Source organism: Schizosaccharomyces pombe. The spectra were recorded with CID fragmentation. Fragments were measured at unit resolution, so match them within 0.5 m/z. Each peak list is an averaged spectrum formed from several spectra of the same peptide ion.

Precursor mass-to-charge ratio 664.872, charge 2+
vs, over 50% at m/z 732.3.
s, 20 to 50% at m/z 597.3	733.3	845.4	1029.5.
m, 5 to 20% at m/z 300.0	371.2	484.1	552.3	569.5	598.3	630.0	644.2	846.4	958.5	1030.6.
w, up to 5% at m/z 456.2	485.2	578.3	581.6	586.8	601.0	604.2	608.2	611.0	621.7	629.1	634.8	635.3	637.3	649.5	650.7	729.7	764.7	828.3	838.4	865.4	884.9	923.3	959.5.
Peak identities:
578.3  y5
635.3  y6 +G
732.3  y7 +P
845.4  y8 +L
958.5  y9 +L
1029.5  y10 +A
300.0  b2 +IW
371.2  b3 +A
484.1  b4 +L
597.3  b5 +L
838.4  b8 +PGS
828.3  y8-NH3
456.2  a4
485.2  b4+i
598.3  b5+i
733.3  y7+i
846.4  y8+i
959.5  y9+i
1030.6  y10+i
Best hit: IWALLPGSSAWK
ID confidence: very strong
Share of listed intensity explained: 80%; Protein: U3 small nucleolar RNA-associated protein 17 (utp17, O13878); Order not shown by the fragments: I1-W2, S9-K12